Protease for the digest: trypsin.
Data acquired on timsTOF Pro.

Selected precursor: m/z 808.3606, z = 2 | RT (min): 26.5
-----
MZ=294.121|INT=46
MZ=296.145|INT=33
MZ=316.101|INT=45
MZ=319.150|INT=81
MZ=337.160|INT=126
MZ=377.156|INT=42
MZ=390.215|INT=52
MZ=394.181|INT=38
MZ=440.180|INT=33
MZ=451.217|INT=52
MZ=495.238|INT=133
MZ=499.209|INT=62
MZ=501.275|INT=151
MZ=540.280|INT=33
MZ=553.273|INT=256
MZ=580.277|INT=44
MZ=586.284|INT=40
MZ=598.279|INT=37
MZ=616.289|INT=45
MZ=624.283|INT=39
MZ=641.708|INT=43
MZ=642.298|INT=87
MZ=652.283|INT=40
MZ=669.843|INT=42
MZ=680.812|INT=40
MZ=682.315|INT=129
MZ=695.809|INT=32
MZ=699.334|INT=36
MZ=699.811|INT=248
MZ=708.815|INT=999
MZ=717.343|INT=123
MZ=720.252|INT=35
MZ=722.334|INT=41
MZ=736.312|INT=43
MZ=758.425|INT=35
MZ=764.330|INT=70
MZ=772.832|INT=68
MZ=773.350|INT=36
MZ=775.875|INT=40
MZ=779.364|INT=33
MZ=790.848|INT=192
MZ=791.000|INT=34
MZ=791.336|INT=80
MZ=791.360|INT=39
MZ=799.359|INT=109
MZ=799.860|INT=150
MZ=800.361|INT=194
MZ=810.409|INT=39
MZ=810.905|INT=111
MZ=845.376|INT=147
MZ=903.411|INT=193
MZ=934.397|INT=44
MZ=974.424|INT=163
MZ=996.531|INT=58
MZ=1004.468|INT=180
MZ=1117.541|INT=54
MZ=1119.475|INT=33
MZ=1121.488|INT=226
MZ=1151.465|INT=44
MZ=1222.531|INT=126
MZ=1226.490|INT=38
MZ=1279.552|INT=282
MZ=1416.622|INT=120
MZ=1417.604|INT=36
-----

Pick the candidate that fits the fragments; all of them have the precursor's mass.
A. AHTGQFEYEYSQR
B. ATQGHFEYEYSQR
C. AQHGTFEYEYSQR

Option C.

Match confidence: firm
Marked peaks: b3-H2O 319.150; b3 337.160; b4-NH3 377.156; y3 390.215; b4 394.181; int FEY 440.180; b5 495.238; y4 553.273; b6-H2O 624.283; b6 642.298; y5 682.315; y11-H2O^2 699.811; y11^2 708.815; y12-NH3^2 764.330; y12^2 772.832; p-H2O^2 799.359; p-NH3^2 799.860; p-NH3^2+i 800.361; y6 845.376; b8 934.397; y7 974.424; y8 1121.488; y9 1222.531; b10 1226.490; y10 1279.552; y11 1416.622